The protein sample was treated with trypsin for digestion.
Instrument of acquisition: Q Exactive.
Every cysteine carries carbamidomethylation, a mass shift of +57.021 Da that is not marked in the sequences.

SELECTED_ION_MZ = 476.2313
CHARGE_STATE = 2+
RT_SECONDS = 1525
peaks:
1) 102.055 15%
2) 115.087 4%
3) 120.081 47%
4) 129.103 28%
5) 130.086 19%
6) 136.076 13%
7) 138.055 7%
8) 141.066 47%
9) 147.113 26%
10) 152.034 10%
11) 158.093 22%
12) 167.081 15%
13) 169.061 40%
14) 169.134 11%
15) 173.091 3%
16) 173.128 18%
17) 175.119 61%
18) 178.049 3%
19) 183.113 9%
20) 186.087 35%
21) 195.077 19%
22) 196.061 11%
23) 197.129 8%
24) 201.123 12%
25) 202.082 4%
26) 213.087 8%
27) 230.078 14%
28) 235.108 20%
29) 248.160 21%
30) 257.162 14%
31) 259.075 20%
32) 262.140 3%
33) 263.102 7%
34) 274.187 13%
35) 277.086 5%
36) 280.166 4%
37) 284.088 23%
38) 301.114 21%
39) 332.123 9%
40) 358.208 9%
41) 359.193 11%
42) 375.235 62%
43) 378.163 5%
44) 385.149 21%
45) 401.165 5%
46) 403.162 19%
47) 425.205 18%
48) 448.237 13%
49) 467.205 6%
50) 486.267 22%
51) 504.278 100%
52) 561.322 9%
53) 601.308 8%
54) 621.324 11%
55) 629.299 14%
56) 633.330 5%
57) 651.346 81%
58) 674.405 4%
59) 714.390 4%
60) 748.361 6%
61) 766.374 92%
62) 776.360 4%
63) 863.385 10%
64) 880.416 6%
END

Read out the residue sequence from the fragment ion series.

With m/z 476.2313 and charge 2+, the precursor has a neutral mass of 950.448 Da.

From the C-terminus, the y series, with water plus one proton (19.018) as its origin:
y1 175.119: +156.101 = R
y2 274.187: +99.068 = V
y3 375.235: +101.048 = T
y4 504.278: +129.043 = E
y5 651.346: +147.068 = F
y6 766.374: +115.028 = D
y7 880.416: +114.042 = N
Gap from the last y ion to MH+: 71.04 = A

Series: b; read from: N-terminus; start: a proton (1.007):
b2 186.087: +185.080 = maybe A + N, or G + Q; order not shown
b3 301.114: +115.027 = D

ANDFETVR, calculated mass 950.446 Da, is the peptide that was matched.

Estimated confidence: 0.99
Assigned peaks: {"imm(E)": 102.055, "imm(F)": 120.081, "a2": 158.093, "b2-NH3": 169.061, "int TV-CO": 173.128, "y1": 175.119, "int TV-H2O": 183.113, "b2": 186.087, "int TV": 201.123, "int ND-CO": 202.082, "int ND": 230.078, "int DF-CO": 235.108, "y2-NH3": 257.162, "int DF": 263.102, "y2": 274.187, "b3-NH3": 284.088, "b3": 301.114, "y3-NH3": 358.208, "y3": 375.235, "int FET": 378.163, "y4-H2O": 486.267, "y4": 504.278, "y5-H2O": 633.330, "y5": 651.346, "y6-H2O": 748.361, "y6": 766.374, "y7-NH3": 863.385, "y7": 880.416}